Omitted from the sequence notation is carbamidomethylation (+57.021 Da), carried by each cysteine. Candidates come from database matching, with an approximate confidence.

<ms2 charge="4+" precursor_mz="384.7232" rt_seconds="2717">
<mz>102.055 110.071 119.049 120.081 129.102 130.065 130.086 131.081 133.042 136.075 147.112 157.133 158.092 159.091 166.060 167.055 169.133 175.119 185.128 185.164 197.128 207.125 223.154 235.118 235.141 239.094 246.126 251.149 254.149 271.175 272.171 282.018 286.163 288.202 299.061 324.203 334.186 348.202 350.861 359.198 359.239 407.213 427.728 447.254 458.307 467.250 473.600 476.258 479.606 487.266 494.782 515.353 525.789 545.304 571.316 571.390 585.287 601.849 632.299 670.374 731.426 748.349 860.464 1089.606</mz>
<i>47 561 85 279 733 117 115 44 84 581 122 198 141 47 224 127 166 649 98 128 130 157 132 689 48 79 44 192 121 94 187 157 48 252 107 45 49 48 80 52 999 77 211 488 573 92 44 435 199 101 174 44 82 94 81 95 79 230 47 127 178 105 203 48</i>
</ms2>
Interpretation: VPHLTKECLVALR
Confidence: confident, 99%
Theoretical neutral mass: 1534.8654 Da; Share of listed intensity explained: 59%; Source protein: Glutathione S-transferase omega-2 (GSTO2, Q9H4Y5); Location: 123-135; Protein's organism: Homo sapiens; Measured neutral mass: 1534.864 Da; Order taken from the database: none
Fragment ions: imm(E) 102.055, imm(H) 110.071, imm(C(cam)) 133.042, int. AL-CO 157.133, y(1)-NH3 158.092, a(2) 169.133, y(1) 175.119, int. AL 185.128, b(2) 197.128, int. PH-CO 207.125, int. HL-CO 223.154, int. PH 235.118, int. HL 251.149, y(2)-NH3 271.175, y(2) 288.202, b(3) 334.186, int. PHL 348.202, y(3) 359.239, y(11)^3 447.254, y(4) 458.307, y(12)^3 479.606, y(8)^2 494.782, y(9)^2 545.304, y(5) 571.390, y(10)^2 601.849, y(11)^2 670.374, y(6) 731.426, y(7) 860.464, y(9) 1089.606

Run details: The sample material stems from Homo sapiens. Sample details: material: ejaculated spermatozoa. The digesting enzyme was trypsin. These are HCD spectra.